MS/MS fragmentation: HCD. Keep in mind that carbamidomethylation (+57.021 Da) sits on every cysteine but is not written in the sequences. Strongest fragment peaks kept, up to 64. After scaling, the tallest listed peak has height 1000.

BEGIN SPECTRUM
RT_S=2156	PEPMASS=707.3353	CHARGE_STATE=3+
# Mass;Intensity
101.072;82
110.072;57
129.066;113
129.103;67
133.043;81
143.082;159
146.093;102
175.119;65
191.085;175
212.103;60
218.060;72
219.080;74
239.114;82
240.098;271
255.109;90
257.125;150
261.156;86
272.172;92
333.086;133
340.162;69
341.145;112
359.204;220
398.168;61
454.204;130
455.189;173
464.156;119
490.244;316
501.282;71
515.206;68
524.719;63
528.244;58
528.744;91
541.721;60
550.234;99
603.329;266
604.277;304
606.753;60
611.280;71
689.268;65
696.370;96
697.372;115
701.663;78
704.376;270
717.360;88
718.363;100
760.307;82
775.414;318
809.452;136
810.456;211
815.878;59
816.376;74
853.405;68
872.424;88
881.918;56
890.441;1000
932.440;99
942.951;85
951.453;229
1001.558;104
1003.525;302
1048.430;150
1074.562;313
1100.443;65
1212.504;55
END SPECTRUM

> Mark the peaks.
| m/z | ion |
|---|---|
| 175.119 | y1 +R |
| 272.172 | y2 +P |
| 359.204 | y3 +S |
| 490.244 | y4 +M |
| 603.329 | y5 +L |
| 704.376 | y6 +T |
| 775.414 | y7 +A |
| 890.441 | y8 +D |
| 1003.525 | y9 +I |
| 1074.562 | y10 +A |
| 689.268 | b6 |
| 815.878 | b16^2 |
| 872.424 | y8-H2O |
| 816.376 | y16-NH3^2 |
| 454.204 | b4-H2O |
| 455.189 | b4-NH3 |
| 515.206 | b10-NH3^2 |
| 1100.443 | b11-NH3 |
| 550.234 | b11-H2O^2 |
| 701.663 | parent-NH3^3 |
| 191.085 | internal MS-CO |
| 218.060 | internal CG |
| 219.080 | internal MS |
| 333.086 | internal CGD |
| 133.043 | C(cam) immonium |

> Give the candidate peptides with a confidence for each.
DEARCGDGGKAIDATLMSPR - 0.99

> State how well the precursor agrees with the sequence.
The m/z calculates to 707.3335, so the error is +2.6 ppm.